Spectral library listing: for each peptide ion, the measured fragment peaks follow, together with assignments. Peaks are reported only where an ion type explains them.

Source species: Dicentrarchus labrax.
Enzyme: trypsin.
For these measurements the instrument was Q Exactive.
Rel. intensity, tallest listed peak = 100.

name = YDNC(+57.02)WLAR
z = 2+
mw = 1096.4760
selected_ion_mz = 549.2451
Ion m/z|I(rel)|Ion
86.0970|15|imm L/I
87.0558|5|imm N
88.0398|2|imm D
112.0873|1|imm R-NH3
133.0431|2|imm C(cam)
136.0757|100|imm Y
158.0925|2|y1-NH3
159.0916|3|imm W
175.1189|14|y1
229.1296|2|y2-NH3
246.1559|17|y2
251.1025|13|a2
275.0807|3|int(NC(+57.02))
279.0975|11|b2
319.1224|2|int(C(+57.02)W-CO)
342.2131|1|y3-NH3
347.1169|1|int(C(+57.02)W)
359.2397|18|y3
375.1296|1|b3-H2O
390.1074|3|int(DNC(+57.02))
393.1394|2|b3
461.1597|2|int(NC(+57.02)W)
528.2924|2|y4-NH3
545.3190|17|y4
705.3490|10|y5
802.3654|3|y6-NH3
819.3923|15|y6
917.3940|2|y7-NH3
934.4199|8|y7
Reliability: almost certain, 99%

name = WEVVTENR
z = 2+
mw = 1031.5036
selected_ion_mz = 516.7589
Ion m/z|I(rel)|Ion
72.0816|36|imm V
84.0451|6|imm E-H2O
87.0559|6|imm N
102.0554|6|imm E
112.0873|5|imm R-NH3
158.0927|6|y1-NH3
159.0918|96|imm W
175.1191|21|y1
272.1347|14|y2-NH3
288.1343|35|a2
289.1619|32|y2
316.1293|86|b2
345.1406|6|int(TEN)
415.1977|13|b3
418.2043|11|y3
519.2524|49|y4
618.3206|74|y5
717.3884|100|y6
828.4183|8|y7-H2O
846.4303|29|y7
Reliability: almost certain, 99%

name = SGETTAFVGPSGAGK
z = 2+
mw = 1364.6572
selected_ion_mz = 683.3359
Ion m/z|I(rel)|Ion
102.0554|19|imm E
117.0661|6|a2
120.0810|8|imm F
129.1022|8|y1-H2O
130.0863|4|y1-NH3
145.0608|22|b2
147.1126|4|y1
185.0921|14|int(PS)
187.0714|10|int(GE)
204.1342|15|y2
213.0872|9|int(ET-H2O)
231.0977|7|int(ET)
242.1134|5|int(GPS)
246.1082|5|a3
256.0930|4|b3-H2O
270.1081|5|int(GET-H2O)
274.1031|17|b3
275.1710|8|y3
288.1194|6|int(GET)
332.1920|12|y4
357.1401|12|b4-H2O
370.1713|9|int(PSGAG)
375.1508|9|b4
458.1880|10|b5-H2O
516.2774|30|y6
529.2248|13|b6-H2O
547.2362|5|b6
555.2883|9|y7-H2O
573.2988|100|y7
672.3669|47|y8
676.2914|7|b7-H2O
819.4346|51|y9
890.4719|31|y10
991.5199|20|y11
1092.5702|9|y12
Reliability: almost certain, 99%

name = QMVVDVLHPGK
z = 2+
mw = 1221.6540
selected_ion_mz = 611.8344
Ion m/z|I(rel)|Ion
86.0970|32|imm L/I
101.0714|11|a1
110.0716|45|imm H
129.1024|15|y1-H2O
130.0865|8|y1-NH3
147.1128|16|y1
171.1491|11|int(VV-CO)
199.1441|8|int(VV)
204.1342|20|y2
232.1112|24|a2
235.1189|11|int(HP)
242.0957|28|b2-H2O
260.1063|26|b2
301.1869|100|y3
314.1708|10|int(VVD)
341.1653|14|b3-H2O
342.1479|25|b3-NH3
350.2187|9|int(VLH)
359.1746|15|b3
420.2362|13|y4-H2O
438.2457|17|y4
441.2160|8|b4-NH3
465.2454|18|int(DVLH)
473.2827|13|y9-H2O(2+)
551.3309|12|y5
555.2585|20|b5-H2O
556.2444|10|b5-NH3
602.8279|21|prec-H2O(2+)
650.3965|21|y6
654.3276|12|b6-H2O
765.4235|37|y7
767.4130|19|b7-H2O
864.4941|32|y8
963.5623|23|y9
Reliability: almost certain, 99%